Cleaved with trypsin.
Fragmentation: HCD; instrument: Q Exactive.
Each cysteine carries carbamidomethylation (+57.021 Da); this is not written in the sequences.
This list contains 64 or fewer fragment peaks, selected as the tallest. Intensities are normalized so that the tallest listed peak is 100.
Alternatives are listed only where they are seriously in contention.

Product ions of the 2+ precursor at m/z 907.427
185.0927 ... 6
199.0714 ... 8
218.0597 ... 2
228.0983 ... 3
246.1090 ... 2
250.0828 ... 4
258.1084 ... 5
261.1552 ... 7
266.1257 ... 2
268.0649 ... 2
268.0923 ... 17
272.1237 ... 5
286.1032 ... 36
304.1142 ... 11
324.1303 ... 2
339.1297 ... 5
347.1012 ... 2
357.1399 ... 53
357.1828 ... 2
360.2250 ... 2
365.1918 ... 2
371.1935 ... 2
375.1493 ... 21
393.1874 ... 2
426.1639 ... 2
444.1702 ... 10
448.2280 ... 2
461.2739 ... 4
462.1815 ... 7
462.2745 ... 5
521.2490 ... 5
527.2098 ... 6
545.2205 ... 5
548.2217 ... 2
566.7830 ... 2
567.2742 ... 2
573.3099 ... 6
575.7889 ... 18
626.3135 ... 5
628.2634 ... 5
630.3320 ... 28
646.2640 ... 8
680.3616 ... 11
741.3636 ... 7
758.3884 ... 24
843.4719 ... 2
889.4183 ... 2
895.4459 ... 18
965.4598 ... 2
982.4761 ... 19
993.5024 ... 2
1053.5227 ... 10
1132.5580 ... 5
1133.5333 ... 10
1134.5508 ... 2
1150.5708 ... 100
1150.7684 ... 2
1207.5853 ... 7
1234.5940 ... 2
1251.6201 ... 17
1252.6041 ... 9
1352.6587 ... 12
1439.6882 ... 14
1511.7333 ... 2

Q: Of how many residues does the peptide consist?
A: Length: 20 residues.

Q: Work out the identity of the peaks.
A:
y_7 573.3099
y_8 +G 630.3320
y_9 +Q 758.3884
y_10 +H 895.4459
y_10 2+ 448.2280
y_11 +S 982.4761
y_12 +A 1053.5227
y_13 +P 1150.5708
y_13 2+ 575.7889
y_14 +T 1251.6201
y_14 2+ 626.3135
y_15 +T 1352.6587
y_16 +S 1439.6882
b_3 +[Acetyl]-SSS 304.1142
b_4 +A 375.1493
b_5 +S 462.1815
y_9-NH3 741.3636
y_11-NH3 965.4598
y_13-H2O 1132.5580
y_13-NH3 1133.5333
y_13-H2O 2+ 566.7830
y_13-NH3 2+ 567.2742
y_14-NH3 1234.5940
b_2-H2O 199.0714
b_3-H2O 286.1032
b_4-H2O 357.1399
b_5-H2O 444.1702
b_6-H2O 545.2205
b_7-H2O 646.2640
internal-SSA-H2O 228.0983
internal-SSA 246.1090
internal-HQ 266.1257
internal-TTPA 371.1935
internal-PASH 393.1874
internal-PASHQ 521.2490

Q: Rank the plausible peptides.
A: [Acetyl]-SSSASTTPASHQGGGGGGIR
How sure: firm

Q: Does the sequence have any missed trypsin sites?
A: No missed cleavages.

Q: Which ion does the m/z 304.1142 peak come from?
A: m/z 304.1142 is due to b_3, that is, the first 3 residues (SSS), charge 1+.

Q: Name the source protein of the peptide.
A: Transmembrane protein (LMXM_31_3290, E9B3B2), residues 2 to 21.